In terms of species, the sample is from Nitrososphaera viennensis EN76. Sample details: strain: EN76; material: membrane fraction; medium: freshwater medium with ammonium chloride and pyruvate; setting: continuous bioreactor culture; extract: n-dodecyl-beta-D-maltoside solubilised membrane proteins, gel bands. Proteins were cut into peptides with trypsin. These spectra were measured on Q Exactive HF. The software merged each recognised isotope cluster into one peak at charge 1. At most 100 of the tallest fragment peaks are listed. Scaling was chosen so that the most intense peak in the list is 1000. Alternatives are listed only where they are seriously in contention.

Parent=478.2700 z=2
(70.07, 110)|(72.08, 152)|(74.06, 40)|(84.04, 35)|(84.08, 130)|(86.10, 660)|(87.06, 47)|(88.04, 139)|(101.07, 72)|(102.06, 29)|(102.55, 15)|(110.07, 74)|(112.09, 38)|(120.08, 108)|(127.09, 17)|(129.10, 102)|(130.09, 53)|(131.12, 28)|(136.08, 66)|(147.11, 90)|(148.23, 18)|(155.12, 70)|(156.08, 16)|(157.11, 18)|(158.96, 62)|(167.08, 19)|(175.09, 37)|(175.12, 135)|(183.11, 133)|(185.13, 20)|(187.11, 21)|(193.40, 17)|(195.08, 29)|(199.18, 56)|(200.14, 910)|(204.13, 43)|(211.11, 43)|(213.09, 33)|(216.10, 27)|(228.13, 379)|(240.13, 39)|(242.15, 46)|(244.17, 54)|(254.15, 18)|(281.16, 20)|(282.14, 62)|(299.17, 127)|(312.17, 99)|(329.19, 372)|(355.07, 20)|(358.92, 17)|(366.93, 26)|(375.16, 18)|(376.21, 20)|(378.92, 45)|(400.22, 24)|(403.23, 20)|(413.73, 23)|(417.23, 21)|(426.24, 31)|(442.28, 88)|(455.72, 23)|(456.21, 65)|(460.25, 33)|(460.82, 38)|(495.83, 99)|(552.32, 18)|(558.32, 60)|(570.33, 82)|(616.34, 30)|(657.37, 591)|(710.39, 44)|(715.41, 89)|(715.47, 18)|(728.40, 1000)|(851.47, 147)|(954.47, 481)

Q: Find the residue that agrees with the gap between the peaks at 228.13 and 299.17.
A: For a gap of 71.04, the match is alanine (A), with residue mass 71.04.

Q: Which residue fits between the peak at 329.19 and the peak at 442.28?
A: Taking the difference yields 113.09, in agreement with leucine or isoleucine (L/I), residue mass 113.08.

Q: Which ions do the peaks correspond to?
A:
  175.12 y1 +R
  329.19 y3 +PG
  442.28 y4 +I
  570.33 y5 +Q
  657.37 y6 +S
  728.40 y7 +A
  228.13 b2 +NL
  299.17 b3 +A
  157.11 y1-H2O
  312.17 y3-NH3
  710.39 y7-H2O
  211.11 b2-NH3
  281.16 b3-H2O
  282.14 b3-NH3
  87.06 a1
  200.14 a2
  185.13 internal LA
  216.10 internal SQ
  242.15 internal QI
  400.22 internal LASQ
  70.07 imm P
  84.04 imm Q-NH3
  86.10 imm L/I
  101.07 imm Q
  112.09 imm R-NH3

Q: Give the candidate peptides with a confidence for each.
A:
* NLASQIPGR (confidence 99%)

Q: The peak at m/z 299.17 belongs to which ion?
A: m/z 299.17: b3, the first 3 residues (NLA), charge 1+.

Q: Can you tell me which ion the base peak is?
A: m/z 728.40 corresponds to y7, i.e. the last 7 residues (ASQIPGR), charge 1+.